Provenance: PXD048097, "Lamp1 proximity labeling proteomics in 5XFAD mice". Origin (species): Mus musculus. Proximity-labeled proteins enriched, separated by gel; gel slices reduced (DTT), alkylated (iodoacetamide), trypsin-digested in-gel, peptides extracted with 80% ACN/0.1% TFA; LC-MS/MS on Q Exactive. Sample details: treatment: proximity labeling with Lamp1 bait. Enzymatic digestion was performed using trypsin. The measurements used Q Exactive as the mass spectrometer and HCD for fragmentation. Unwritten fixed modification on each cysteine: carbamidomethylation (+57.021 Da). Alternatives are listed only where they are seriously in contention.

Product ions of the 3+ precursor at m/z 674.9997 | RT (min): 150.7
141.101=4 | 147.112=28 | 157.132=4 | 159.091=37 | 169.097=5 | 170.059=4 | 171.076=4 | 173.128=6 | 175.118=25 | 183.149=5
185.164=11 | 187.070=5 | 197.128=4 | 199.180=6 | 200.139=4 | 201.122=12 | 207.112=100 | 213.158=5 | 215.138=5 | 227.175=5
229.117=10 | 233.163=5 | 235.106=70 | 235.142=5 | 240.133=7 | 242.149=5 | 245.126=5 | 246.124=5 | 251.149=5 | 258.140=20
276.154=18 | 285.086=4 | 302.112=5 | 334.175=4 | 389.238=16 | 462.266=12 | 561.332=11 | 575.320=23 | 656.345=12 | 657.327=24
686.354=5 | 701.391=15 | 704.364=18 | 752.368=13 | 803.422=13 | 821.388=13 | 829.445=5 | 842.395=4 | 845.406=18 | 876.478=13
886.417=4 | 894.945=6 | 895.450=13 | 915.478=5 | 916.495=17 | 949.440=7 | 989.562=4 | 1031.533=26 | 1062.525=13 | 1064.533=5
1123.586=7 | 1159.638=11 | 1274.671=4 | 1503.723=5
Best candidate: AYVWDNN[Deamidated]KDLVEWLEK (confidence 55%); or AYVWDN[Deamidated]NKDLVEWLEK (confidence 40%)
Same sequence; the site is what is uncertain.
Protein match: Acetyl-CoA carboxylase 1 (Acaca, Q5SWU9) | Measured neutral mass: 2021.977 Da
Explained peaks, taking the likeliest candidate:
m/z 147.112: y1
m/z 276.154: y2
m/z 389.238: y3
m/z 575.320: y4
m/z 704.364: y5
m/z 803.422: y6
m/z 1031.533: y8
m/z 1159.638: y9
m/z 1274.671: y10
m/z 1503.723: y12
m/z 752.368: y12++
m/z 845.406: y13++
m/z 894.945: y14++
m/z 235.106: b2
m/z 334.175: b3
m/z 258.140: y2-H2O
m/z 686.354: y5-H2O
m/z 886.417: y14-NH3++
m/z 207.112: a2
m/z 185.164: int. LV-CO
m/z 201.122: int. DL-CO
m/z 213.158: int. LV
m/z 229.117: int. DL
m/z 302.112: int. WD
m/z 159.091: immonium W